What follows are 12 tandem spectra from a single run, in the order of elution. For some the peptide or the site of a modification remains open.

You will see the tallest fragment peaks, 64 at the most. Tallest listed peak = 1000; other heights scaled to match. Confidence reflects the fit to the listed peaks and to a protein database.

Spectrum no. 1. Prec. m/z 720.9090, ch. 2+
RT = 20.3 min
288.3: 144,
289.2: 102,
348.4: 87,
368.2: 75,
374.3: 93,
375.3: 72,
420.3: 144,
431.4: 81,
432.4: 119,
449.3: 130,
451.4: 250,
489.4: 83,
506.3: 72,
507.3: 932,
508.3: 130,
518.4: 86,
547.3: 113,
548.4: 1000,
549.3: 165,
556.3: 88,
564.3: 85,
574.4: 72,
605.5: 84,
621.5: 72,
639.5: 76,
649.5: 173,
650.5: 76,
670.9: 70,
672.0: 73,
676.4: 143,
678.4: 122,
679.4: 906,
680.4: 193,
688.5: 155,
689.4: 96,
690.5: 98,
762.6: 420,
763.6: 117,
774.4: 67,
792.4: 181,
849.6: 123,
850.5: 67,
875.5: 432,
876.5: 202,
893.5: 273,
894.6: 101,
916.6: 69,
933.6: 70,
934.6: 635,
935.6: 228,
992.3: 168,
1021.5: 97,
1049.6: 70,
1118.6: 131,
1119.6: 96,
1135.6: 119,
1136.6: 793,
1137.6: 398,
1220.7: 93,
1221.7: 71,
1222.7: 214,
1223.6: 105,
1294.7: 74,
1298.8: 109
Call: [+304.2054]-SN[+0.9840]GDLTPK[+304.2054]
Reliability: 98%
Other candidates: none
Peak assignments: y_1 (451.4), b_2 (507.3), b_2 isotope (508.3), b_3-17 (547.3), y_2 (548.4), y_2 isotope (549.3), b_3 (564.3), y_3 (649.5), y_3 isotope (650.5), b_4 (679.4), b_4 isotope (680.4), y_4 (762.6), y_4 isotope (763.6), b_5-18 (774.4), b_5 (792.4), b_6-18 (875.5), b_6 (893.5), b_6 isotope (894.6), y_6-18 (916.6), y_6 (934.6), y_6 isotope (935.6), y_7 (1049.6)

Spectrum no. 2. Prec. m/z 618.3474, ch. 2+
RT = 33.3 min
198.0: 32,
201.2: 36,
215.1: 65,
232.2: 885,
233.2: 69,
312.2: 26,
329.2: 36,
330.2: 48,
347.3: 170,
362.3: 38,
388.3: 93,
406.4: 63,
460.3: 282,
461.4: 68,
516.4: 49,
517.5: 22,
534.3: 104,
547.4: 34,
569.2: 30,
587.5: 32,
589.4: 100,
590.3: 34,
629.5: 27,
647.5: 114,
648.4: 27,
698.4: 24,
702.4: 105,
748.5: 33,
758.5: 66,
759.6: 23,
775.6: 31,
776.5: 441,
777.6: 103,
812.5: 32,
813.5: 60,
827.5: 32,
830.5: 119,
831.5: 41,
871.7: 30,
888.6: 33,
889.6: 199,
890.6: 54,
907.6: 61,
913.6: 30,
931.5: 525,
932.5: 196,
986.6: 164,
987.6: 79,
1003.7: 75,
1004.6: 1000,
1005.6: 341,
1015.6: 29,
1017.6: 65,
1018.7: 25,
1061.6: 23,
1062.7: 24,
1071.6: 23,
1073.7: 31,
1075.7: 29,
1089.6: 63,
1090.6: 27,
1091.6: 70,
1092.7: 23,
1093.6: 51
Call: [+304.2054]-TQLEIN[+0.9840]GR
Reliability: 99%
Other candidates: none
Peak assignments: y_2-17 (215.1), y_2 (232.2), y_3-18 (329.2), y_3-17 (330.2), y_3 (347.3), b_1 (406.4), y_4 (460.3), y_4 isotope (461.4), b_2-18 (516.4), b_2-18 isotope (517.5), b_2 (534.3), y_5 (589.4), y_5 isotope (590.3), b_3-18 (629.5), b_3 (647.5), b_3 isotope (648.4), y_6 (702.4), a_4 (748.5), b_4-18 (758.5), b_4 (776.5), b_4 isotope (777.6), y_7-18 (812.5), y_7-17 (813.5), y_7 (830.5), y_7 isotope (831.5), b_5 (889.6), b_5 isotope (890.6), b_6-18 (986.6), b_6 (1004.6), b_6 isotope (1005.6), b_7 (1061.6)

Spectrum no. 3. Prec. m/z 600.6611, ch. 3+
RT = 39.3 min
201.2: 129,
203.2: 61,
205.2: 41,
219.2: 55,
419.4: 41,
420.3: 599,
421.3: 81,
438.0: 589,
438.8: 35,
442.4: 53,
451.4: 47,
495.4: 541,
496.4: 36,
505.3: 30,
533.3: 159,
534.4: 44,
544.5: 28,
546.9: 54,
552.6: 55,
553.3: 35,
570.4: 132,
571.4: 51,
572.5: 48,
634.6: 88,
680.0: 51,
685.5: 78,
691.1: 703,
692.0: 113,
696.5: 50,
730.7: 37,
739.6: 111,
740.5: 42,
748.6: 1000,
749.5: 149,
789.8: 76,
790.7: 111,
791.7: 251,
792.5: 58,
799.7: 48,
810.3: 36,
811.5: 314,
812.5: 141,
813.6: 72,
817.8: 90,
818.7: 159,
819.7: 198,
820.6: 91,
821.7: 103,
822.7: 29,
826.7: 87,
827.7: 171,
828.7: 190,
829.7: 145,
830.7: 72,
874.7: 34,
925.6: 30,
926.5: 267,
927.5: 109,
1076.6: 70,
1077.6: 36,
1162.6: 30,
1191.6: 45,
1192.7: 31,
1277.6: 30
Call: [+304.2054]-DLYDDK[+304.2054]D[-18.0106]GLR
Reliability: 85%
Other candidates: none
Peak assignments: b_1 (420.3), b_1 isotope (421.3), y_5^2+ (438.0), y_4 (442.4), y_6^2+ (495.4), a_2 (505.3), b_2 (533.3), b_2 isotope (534.4), y_8^2+ (634.6), b_6^2+ (680.0), y_9^2+ (691.1), b_3 (696.5), b_4 (811.5), b_4 isotope (812.5), y_5 (874.7), b_5 (926.5), b_5 isotope (927.5)

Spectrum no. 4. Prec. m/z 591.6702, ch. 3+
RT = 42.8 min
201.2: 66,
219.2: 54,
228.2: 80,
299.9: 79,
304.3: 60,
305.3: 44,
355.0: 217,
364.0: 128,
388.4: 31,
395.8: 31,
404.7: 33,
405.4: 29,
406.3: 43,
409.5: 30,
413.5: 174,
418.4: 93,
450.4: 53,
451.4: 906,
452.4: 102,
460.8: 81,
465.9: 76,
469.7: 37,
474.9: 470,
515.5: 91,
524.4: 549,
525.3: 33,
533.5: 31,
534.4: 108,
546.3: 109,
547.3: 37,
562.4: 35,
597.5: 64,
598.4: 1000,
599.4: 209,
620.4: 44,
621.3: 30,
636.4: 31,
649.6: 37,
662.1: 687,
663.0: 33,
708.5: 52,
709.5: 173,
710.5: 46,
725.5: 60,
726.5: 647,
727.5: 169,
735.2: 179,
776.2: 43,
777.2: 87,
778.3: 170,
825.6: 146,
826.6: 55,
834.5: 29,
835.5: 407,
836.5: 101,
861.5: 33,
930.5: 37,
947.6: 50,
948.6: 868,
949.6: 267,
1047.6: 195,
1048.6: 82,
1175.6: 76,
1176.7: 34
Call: [+304.2054]-TQN[+0.9840]GEIVQFK[+304.2054]
Reliability: 98%
Other candidates: none
Peak assignments: y_2^2+ (299.9), y_3^2+ (364.0), b_1 (406.3), y_4^2+ (413.5), b_5^2+ (418.4), y_1 (451.4), y_1 isotope (452.4), b_6-18^2+ (465.9), b_6^2+ (474.9), b_7-18^2+ (515.5), b_7^2+ (524.4), b_2 or y_6^2+ (534.4), y_2 (598.4), y_2 isotope (599.4), y_8^2+ (620.4), b_9^2+ (662.1), y_3-18 (708.5), y_3-17 (709.5), y_3-17 isotope (710.5), y_3 (726.5), y_3 isotope (727.5), y_4 (825.6), y_4 isotope (826.6), b_5 (835.5), b_5 isotope (836.5), b_6-18 (930.5), b_6 (948.6), b_6 isotope (949.6), b_7 (1047.6), b_7 isotope (1048.6), b_8 (1175.6), b_8 isotope (1176.7)

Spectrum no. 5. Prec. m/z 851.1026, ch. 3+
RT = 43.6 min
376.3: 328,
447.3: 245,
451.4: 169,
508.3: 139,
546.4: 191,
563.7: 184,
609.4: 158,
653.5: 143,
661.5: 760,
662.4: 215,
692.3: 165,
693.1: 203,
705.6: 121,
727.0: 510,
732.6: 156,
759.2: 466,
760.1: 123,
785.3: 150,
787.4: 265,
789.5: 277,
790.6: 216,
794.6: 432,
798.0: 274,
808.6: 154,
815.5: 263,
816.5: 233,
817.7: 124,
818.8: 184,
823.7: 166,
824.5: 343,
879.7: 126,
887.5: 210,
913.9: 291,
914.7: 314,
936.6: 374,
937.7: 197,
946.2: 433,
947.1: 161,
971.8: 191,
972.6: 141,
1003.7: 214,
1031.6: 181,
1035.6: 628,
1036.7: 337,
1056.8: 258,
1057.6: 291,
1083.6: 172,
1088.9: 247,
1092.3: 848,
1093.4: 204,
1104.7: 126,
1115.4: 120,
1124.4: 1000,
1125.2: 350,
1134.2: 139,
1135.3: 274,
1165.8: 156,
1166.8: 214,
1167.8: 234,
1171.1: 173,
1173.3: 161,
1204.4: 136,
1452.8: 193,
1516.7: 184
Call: [+304.2054]-AAVDAGFVPNDM[+15.9949]QVGQTGK[+304.2054] and a sodium ion in place of a proton (+21.982 Da), position not fixed by the fragments
Reliability: 90%
Other candidates: none
Peak assignments: b_1 (376.3), b_2 (447.3), y_1 (451.4), y_2 (508.3), b_3 (546.4), y_3 (609.4), y_9^2+ (653.5), b_4 (661.5), b_4 isotope (662.4), b_11^2+ (692.3), b_5 (732.6), y_11^2+ (759.2), b_6 (789.5), y_5 (794.6), y_12^2+ (808.6), b_14^2+ (879.7), b_7 (936.6), b_7 isotope (937.7), y_15^2+ (946.2), y_16^2+ (1003.7), b_8 (1035.6), b_8 isotope (1036.7), y_18^2+ (1088.9), y_11 (1516.7)

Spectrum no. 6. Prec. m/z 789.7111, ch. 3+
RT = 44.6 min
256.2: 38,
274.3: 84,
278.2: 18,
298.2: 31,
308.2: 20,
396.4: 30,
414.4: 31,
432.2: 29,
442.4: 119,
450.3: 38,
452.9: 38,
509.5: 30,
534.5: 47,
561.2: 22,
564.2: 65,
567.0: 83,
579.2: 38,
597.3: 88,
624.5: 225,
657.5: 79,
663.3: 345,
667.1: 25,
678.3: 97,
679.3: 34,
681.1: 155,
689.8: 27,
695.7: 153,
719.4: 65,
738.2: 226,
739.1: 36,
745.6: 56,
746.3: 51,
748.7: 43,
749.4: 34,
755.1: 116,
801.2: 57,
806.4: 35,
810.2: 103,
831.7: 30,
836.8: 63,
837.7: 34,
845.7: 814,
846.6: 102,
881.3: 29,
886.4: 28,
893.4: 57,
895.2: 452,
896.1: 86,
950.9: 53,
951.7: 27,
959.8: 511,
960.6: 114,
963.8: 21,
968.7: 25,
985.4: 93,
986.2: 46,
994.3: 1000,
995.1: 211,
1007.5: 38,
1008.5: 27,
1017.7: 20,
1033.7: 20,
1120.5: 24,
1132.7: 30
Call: [+304.2054]-HPHDIIDDINSGAVEC[+57.0215]P[+15.9949]AS
Reliability: 70%
Other candidates: none
Peak assignments: y_4-18 (432.2), b_1 (442.4), y_4 (450.3), y_5-18 (561.2), b_7^2+ (567.0), y_5 (579.2), b_14^3+ (597.3), b_8^2+ (624.5), y_6 (678.3), y_6 isotope (679.3), b_9^2+ (681.1), b_10^2+ (738.2), y_7 (749.4), b_18^3+ (755.1), y_8 (806.4), b_12^2+ (810.2), b_13^2+ (845.7), y_9 (893.4), b_14^2+ (895.2), b_15^2+ (959.8), y_10 (1007.5), y_10 isotope (1008.5), b_6 (1017.7), y_11 (1120.5), b_7 (1132.7)

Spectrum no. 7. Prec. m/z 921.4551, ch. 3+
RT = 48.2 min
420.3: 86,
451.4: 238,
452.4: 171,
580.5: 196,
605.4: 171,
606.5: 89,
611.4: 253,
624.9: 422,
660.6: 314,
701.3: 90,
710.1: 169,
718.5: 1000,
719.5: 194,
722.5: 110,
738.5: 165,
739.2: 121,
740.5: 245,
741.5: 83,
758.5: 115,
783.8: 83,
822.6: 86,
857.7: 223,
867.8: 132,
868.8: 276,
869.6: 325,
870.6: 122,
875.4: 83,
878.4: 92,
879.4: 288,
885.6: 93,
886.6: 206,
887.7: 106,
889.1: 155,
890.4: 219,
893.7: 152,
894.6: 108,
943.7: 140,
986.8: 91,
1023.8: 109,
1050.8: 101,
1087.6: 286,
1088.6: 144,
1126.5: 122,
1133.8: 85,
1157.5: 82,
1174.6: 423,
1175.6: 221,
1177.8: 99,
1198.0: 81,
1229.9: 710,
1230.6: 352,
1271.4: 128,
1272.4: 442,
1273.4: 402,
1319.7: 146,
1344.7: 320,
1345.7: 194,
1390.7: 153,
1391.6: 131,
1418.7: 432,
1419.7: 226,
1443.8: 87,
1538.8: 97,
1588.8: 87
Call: [+304.2054]-DANLPAGSM[+15.9949]AAVGLSW[+31.9898]EEC[+57.0215]K[+304.2054]
Reliability: 85%
Other candidates: none
Peak assignments: b_1 (420.3), y_1 (451.4), b_3 (605.4), b_3 isotope (606.5), y_2 (611.4), b_10^2+ (624.9), b_11^2+ (660.6), b_12^2+ (710.1), b_4 (718.5), b_4 isotope (719.5), y_9^2+ or y_3-18 (722.5), b_13^2+ (738.5), y_3 (740.5), y_3 isotope (741.5), y_4 (869.6), y_4 isotope (870.6), b_6 (886.6), b_6 isotope (887.7), b_7 (943.7), y_5 (1087.6), y_5 isotope (1088.6), y_6 (1174.6), y_6 isotope (1175.6), b_9 (1177.8), b_10-18 (1230.6), b_11 (1319.7), y_8 (1344.7), y_8 isotope (1345.7), b_12 (1418.7), b_12 isotope (1419.7), y_9 (1443.8), b_14 (1588.8)

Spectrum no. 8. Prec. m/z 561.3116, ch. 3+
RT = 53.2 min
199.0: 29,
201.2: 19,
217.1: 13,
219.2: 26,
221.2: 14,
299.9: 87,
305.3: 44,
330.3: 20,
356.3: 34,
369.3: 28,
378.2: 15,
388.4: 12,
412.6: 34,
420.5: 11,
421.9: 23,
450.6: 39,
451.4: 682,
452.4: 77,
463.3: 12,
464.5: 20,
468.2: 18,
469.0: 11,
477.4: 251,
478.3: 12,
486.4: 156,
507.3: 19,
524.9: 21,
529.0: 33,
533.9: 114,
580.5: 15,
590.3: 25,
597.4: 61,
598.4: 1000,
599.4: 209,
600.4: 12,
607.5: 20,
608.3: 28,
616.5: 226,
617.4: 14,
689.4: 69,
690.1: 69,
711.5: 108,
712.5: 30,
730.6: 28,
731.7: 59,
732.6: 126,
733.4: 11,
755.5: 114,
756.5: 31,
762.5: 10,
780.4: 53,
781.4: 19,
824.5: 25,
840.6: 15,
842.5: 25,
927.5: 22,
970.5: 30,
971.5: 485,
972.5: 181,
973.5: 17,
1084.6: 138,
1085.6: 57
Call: [+304.2054]-N[+0.9840]STFSELFK[+304.2054]
Reliability: 98%
Other candidates: none
Peak assignments: y_2^2+ (299.9), y_3^2+ (356.3), b_4-18^2+ (369.3), b_5^2+ (421.9), y_1 (451.4), y_1 isotope (452.4), y_5^2+ (464.5), b_6-18^2+ (477.4), b_6^2+ (486.4), b_2 (507.3), y_6-18^2+ (529.0), b_7-18^2+ (533.9), y_2 (598.4), y_2 isotope (599.4), b_8-18^2+ (607.5), b_3 (608.3), b_8^2+ (616.5), y_3 (711.5), y_3 isotope (712.5), b_4 (755.5), b_4 isotope (756.5), b_5-18 (824.5), b_5 (842.5), y_5 (927.5), b_6 (971.5), b_6 isotope (972.5), b_7 (1084.6), b_7 isotope (1085.6)

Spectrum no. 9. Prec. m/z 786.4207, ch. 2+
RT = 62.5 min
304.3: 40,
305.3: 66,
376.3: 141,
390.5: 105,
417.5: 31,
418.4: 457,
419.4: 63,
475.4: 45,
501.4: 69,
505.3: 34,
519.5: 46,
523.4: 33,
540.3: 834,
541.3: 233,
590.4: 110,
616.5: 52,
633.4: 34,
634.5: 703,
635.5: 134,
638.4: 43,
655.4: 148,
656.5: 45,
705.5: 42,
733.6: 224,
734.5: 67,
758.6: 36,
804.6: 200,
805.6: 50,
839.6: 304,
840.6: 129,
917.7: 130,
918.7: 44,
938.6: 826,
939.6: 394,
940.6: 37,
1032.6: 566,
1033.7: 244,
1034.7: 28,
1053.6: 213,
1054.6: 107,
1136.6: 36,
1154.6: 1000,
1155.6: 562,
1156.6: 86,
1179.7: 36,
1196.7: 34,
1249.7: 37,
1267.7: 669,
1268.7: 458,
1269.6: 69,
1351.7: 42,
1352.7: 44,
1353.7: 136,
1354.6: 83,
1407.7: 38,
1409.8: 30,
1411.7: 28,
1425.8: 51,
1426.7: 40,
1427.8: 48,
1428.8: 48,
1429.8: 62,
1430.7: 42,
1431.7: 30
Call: [+304.2054]-ITDVALDFW[+31.9898]R
Reliability: 90%
Other candidates: none
Peak assignments: y_2-17 (376.3), a_1 (390.5), b_1 (418.4), b_1 isotope (419.4), b_2-18 (501.4), b_2 (519.5), y_3-17 (523.4), y_3 (540.3), y_3 isotope (541.3), b_3-18 (616.5), b_3 (634.5), b_3 isotope (635.5), y_4-17 (638.4), y_4 (655.4), y_4 isotope (656.5), a_4 (705.5), b_4 (733.6), b_4 isotope (734.5), b_5 (804.6), b_5 isotope (805.6), y_6 (839.6), y_6 isotope (840.6), b_6 (917.7), b_6 isotope (918.7), y_7 (938.6), y_7 isotope (939.6), b_7 (1032.6), b_7 isotope (1033.7), y_8 (1053.6), y_8 isotope (1054.6), y_9-18 (1136.6), y_9 (1154.6), y_9 isotope (1155.6), b_8 (1179.7)

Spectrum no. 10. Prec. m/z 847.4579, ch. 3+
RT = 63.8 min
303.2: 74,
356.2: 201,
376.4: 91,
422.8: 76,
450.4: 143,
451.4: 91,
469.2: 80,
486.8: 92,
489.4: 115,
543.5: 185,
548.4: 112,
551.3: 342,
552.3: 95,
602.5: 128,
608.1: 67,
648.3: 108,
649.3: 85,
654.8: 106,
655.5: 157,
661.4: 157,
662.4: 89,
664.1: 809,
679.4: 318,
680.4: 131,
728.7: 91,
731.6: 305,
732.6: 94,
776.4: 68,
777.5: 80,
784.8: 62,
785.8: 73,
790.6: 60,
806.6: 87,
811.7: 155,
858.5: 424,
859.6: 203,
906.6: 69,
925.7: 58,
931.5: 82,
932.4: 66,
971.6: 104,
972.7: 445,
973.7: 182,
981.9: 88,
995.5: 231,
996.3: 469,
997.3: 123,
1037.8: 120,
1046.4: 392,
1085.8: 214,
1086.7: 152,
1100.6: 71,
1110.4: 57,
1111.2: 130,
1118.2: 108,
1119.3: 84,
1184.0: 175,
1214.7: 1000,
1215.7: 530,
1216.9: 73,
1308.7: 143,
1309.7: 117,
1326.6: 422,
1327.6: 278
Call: no peptide assigned

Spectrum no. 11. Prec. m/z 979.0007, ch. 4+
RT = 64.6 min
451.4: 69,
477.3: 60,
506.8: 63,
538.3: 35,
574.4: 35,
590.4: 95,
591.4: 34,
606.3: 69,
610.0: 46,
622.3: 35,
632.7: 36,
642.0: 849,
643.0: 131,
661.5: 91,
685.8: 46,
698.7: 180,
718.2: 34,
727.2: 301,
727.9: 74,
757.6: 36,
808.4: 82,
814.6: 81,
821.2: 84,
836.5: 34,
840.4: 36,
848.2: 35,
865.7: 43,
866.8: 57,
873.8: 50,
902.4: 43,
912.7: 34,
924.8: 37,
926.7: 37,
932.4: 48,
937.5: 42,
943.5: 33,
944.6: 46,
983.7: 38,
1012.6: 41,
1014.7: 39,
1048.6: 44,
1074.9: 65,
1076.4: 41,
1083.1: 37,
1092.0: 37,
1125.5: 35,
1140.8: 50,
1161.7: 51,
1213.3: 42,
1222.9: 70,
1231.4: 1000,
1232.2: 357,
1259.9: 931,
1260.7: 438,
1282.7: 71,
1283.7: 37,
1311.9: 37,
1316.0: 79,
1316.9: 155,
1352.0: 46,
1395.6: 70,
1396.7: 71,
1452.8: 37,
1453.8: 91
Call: [+304.2054]-TAIAM[+31.9898]GMAQALGPDTPFTAIAGSEIFSLEM[+15.9949]SK[+304.2054]
Reliability: 45%
Other candidates: [+304.2054]-TAIAMGM[+31.9898]AQALGPDTPFTAIAGSEIFSLEM[+15.9949]SK[+304.2054] (40%)
The doubt is over which residue is modified.
Peak assignments, assuming the first: y_1 (451.4), b_2 (477.3), y_2 (538.3), b_3 (590.4), b_3 isotope (591.4), b_10^2+ (642.0), b_4 (661.5), b_11^2+ (698.7), b_12^2+ (727.2), y_4 (814.6), b_7 (1012.6), y_7 (1161.7), y_20^2+ (1231.4), y_21^2+ (1259.9), b_10 (1282.7), b_10 isotope (1283.7), b_12 (1452.8)

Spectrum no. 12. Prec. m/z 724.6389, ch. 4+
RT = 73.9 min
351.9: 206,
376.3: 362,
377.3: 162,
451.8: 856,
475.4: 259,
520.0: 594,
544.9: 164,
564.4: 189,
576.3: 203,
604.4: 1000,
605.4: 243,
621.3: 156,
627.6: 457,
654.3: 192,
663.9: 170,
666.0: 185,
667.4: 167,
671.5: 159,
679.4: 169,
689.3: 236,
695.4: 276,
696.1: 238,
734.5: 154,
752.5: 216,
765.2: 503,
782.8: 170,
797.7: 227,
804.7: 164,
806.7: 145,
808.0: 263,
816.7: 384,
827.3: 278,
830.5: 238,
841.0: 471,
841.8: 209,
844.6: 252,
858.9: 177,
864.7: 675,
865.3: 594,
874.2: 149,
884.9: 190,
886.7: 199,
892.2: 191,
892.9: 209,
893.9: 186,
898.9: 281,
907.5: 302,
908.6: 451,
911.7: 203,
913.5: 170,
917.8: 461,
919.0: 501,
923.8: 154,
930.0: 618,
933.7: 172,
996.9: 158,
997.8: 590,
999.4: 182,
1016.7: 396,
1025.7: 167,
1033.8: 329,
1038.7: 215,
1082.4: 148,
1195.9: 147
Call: [+304.2054]-AVEILADIIQNSTLGEAEIERER plus a sodium ion in place of a proton (+21.982 Da), site not determined
Reliability: 90%
Other candidates: none
Peak assignments: y_5^2+ (351.9), b_1 (376.3), b_2 (475.4), y_14^3+ or y_9^2+ (544.9), b_3 (604.4), b_3 isotope (605.4), y_17^3+ (666.0), y_12^2+ (695.4), y_13^2+ (752.5), y_20^3+ (765.2), b_12^2+ (797.7), y_14^2+ (816.7), b_5 (830.5), y_22^3+ (841.0), b_16^2+ (997.8), y_18^2+ (1033.8), b_7 (1038.7)

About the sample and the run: Source species: Rattus rattus. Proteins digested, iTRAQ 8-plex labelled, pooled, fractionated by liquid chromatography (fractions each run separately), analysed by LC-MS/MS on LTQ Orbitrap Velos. Sample conditions: material: INS-1E insulinoma cells; strain: INS-1E. Digestion of the proteins employed trypsin. For these measurements the instrument was LTQ Orbitrap Velos and fragmentation was done by CID. Expect fragment mass errors of up to 0.5 m/z.